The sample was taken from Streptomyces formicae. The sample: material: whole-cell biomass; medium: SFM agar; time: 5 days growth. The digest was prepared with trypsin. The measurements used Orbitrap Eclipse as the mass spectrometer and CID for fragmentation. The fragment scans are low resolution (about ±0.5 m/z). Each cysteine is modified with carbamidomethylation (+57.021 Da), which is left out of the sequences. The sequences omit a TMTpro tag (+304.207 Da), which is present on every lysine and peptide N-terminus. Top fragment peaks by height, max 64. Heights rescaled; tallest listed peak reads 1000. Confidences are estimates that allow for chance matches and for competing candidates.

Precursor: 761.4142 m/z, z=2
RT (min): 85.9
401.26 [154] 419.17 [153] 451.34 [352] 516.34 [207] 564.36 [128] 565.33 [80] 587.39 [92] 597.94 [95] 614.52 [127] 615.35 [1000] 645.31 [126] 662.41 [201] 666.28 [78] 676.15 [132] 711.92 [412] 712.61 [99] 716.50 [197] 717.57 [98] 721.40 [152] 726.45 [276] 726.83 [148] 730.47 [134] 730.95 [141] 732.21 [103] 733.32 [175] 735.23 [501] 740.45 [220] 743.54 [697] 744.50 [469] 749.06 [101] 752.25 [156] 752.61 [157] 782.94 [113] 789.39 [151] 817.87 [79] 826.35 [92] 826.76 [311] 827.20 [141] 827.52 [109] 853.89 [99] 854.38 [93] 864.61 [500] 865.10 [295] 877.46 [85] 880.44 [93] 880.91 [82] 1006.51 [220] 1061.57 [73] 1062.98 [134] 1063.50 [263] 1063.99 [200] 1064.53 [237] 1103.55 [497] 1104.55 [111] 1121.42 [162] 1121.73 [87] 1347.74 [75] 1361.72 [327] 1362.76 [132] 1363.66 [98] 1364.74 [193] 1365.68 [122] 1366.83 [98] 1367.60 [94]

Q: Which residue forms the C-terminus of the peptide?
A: R, that is, arginine.

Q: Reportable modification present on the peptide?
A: No modification to report.

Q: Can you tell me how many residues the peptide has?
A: 10 residues in total.

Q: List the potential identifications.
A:
#1 NPEVFDDLLR, very high, 99%

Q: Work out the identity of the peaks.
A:
  401.26 y3
  419.17 b1
  516.34 y4 or b2
  645.31 b3
  716.50 a4
  726.45 b4-H2O
  752.61 p-H2O²⁺
  877.46 y7
  1006.51 y8 or b6
  1103.55 y9
  1121.42 b7
  1347.74 b9

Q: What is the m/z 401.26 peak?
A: Assignment for m/z 401.26: y3, i.e. the last 3 residues (LLR), charge 1+.

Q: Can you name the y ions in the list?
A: y3, y7 and y9.

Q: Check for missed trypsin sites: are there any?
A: No missed sites.

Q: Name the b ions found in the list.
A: b1, b3, b7 and b9.